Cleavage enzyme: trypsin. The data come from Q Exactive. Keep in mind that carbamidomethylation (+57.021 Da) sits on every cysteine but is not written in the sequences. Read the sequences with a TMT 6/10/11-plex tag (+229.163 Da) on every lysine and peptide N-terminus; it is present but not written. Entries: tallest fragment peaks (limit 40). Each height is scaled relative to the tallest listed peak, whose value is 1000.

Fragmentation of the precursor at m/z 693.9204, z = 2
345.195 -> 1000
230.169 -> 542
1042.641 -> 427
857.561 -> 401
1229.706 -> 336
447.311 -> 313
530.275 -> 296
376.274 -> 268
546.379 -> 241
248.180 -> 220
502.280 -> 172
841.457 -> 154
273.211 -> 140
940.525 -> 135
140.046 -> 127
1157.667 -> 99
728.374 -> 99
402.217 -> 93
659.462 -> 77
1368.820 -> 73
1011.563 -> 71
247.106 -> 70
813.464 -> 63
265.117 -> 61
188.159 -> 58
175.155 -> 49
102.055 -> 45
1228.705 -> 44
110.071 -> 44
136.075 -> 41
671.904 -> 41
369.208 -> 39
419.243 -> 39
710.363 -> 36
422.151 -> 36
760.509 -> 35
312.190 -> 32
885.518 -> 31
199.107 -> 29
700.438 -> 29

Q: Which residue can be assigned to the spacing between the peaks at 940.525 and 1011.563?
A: Here the gap is 71.038, a match for alanine (A) with its residue mass of 71.037.

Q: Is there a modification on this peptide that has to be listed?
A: Yes, the peptide is modified: deamidation on N1.

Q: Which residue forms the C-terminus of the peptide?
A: Lysine, written K.

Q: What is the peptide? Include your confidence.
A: N(+0.98)GQPTIVAK
Probability: 99%

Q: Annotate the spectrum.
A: int. PT at 199.107, intact tag at 230.169, int. PTI at 312.190, b1 at 345.195, y1 at 376.274, b2 at 402.217, y2 at 447.311, a3 at 502.280, b3 at 530.275, y3 at 546.379, y4 at 659.462, b5-H2O at 710.363, b5 at 728.374, y5 at 760.509, a6 at 813.464, b6 at 841.457, y6 at 857.561, b7 at 940.525, b8 at 1011.563, y8 at 1042.641

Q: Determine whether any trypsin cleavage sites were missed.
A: No, none.

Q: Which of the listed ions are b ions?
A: b1, b2, b3, b5, b6, b7 and b8.